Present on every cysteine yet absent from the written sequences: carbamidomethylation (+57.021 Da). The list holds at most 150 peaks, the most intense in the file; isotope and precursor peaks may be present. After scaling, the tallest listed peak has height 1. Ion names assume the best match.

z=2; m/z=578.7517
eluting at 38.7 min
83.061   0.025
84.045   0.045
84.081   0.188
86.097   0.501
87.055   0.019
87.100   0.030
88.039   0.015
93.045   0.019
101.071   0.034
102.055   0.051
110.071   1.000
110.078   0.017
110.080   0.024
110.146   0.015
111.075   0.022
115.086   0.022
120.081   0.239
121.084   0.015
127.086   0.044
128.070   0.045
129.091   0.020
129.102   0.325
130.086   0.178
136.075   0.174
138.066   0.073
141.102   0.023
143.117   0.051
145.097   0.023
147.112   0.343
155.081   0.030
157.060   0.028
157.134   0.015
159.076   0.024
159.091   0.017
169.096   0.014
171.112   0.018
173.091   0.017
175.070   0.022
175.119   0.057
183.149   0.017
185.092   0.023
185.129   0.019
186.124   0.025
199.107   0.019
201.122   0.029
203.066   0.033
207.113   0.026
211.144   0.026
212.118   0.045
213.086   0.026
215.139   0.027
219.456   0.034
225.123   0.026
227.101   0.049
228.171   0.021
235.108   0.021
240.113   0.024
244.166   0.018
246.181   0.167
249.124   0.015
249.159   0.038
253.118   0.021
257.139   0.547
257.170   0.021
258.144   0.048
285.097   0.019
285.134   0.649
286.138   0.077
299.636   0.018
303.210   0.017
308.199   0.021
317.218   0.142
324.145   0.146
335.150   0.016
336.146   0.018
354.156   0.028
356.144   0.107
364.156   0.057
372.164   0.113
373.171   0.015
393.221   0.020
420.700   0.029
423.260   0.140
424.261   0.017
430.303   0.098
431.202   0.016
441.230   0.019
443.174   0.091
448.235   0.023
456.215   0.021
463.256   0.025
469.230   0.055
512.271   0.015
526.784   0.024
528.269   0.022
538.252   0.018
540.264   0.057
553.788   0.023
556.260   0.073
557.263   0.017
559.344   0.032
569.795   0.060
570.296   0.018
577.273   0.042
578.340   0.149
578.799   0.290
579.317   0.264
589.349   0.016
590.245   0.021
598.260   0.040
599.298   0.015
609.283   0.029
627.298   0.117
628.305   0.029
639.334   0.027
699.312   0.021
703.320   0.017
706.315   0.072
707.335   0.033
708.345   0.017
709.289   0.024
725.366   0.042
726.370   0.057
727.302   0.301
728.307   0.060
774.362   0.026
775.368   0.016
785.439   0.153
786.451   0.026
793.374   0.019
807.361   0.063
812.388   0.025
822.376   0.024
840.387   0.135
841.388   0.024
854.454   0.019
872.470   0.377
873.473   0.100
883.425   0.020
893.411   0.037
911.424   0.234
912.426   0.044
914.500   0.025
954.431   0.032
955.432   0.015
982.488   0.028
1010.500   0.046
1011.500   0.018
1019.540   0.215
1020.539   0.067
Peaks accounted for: 84.045: imm. E-18, 86.097: imm. L/I, 87.100: imm. L/I 13C, 88.039: imm. D, 102.055: imm. E, 120.081: imm. F, 121.084: imm. F 13C, 175.070: a(2), 175.119: y(1), 203.066: b(2), 335.150: y(2), 431.202: y(3)-17, 448.235: y(3), 706.315: y(5), 807.361: y(6), 954.431: y(7), 955.432: y(7) 13C
ID: SDFTEEICR
Confidence: 45%
Competing matches: none close
Neutral mass: 1155.489 Da

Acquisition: The sample is from Homo sapiens. The sample: material: medulla oblongata; clinical group: normal. Digest: trypsin. The spectra come from Q Exactive HF, and fragmentation was by HCD.